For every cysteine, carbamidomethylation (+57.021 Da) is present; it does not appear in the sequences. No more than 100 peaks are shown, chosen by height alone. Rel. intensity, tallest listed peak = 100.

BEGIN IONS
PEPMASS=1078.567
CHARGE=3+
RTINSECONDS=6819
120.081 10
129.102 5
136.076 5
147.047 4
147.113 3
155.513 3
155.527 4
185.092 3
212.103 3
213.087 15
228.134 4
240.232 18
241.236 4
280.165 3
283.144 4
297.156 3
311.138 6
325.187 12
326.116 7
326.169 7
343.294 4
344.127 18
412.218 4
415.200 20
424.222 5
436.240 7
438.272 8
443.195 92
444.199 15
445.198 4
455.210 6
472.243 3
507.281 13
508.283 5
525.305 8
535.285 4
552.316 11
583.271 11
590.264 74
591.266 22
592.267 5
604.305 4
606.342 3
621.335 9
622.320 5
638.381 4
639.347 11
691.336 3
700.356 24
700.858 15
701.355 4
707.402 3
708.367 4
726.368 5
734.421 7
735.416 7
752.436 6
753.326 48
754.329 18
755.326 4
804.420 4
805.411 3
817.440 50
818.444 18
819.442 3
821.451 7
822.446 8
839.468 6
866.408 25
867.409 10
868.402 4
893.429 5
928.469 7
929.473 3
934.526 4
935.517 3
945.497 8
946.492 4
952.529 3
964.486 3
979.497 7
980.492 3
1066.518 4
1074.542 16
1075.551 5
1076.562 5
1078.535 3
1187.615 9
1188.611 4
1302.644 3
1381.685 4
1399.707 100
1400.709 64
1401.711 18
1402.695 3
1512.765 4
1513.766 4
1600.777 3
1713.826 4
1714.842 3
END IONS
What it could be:
1. CSLVFYILSPLNLNSIPDIEQPNVASTTK 99%
Molecular formula: C145H233N35O46S | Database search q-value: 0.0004 | Protein: Arrestin domain-containing protein 1 (Arrdc1, Q99KN1) | Residues: 126-154 | Order taken from the database: C1-I16, P22-N23, S26-T28
Fragment matches: 147.113 = y1, 436.240 = y4, 507.281 = y5, 606.342 = y6, 817.440 = y8, 945.497 = y9, 1074.542 = y10, 1187.615 = y11, 1302.644 = y12, 1399.707 = y13, 700.356 = y13(2+), 129.102 = y1-H2O, 928.469 = y9-NH3, 1381.685 = y13-H2O, 325.187 = PLN internal, 326.169 = IPD internal, 412.218 = SPLN internal, 424.222 = FYI internal, 438.272 = PLNL internal, 455.210 = PDIE internal, 552.316 = PLNLN internal, 583.271 = PDIEQ internal, 639.347 = PLNLNS internal, 120.081 = imm(F), 136.076 = imm(Y), 508.283 = y5 iso1, 700.858 = y13(2+) iso1, 701.355 = y13(2+) iso2, 818.444 = y8 iso1, 819.442 = y8 iso2, 929.473 = y9-NH3 iso1, 946.492 = y9 iso1, 1075.551 = y10 iso1, 1076.562 = y10 iso2, 1188.611 = y11 iso1, 1400.709 = y13 iso1, 1401.711 = y13 iso2

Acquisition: The study's record names Homo sapiens and Mus musculus. The sample: strain: 4T1 (breast cancer cell line); material: exosomes from cell culture supernatant; extract: sequential ultracentrifugation, tryptic digest. The peptides come from proteins digested with trypsin. MS2 fragmentation method: HCD.